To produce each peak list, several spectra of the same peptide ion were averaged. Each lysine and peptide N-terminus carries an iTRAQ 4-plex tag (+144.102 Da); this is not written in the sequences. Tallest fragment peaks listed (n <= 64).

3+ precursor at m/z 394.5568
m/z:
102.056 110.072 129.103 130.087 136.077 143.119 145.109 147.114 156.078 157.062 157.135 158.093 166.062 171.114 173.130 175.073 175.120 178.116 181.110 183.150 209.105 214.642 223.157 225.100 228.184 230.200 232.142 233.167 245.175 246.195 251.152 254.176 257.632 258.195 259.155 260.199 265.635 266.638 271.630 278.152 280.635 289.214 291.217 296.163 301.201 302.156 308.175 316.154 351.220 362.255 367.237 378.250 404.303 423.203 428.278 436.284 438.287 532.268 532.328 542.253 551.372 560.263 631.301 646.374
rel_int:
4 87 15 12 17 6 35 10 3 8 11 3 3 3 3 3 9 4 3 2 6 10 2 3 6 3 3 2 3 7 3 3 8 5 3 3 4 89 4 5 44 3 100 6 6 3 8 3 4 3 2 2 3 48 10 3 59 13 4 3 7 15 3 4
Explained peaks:
mz,ion
291.22,y1
438.29,y2
551.37,y3
308.18,b1
423.20,b2
560.26,b3
280.64,b3^2
631.30,b4
316.15,b4^2
542.25,b3-H2O
271.63,b3-H2O^2
532.27,a3
181.11,int. HA-CO
209.11,int. HA
110.07,immonium H
136.08,immonium Y
145.11,cleaved tag
Sequences that fit:
1. YDHAIFK: 99%
Mods: only the fixed ones
Molecular formula: C51[13C]6H84N12[15N]2O13
Share of listed intensity explained: 59%
Bond coverage: 6 of 6

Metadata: The analysed material came from Plasmodium falciparum. The fragments were produced by HCD.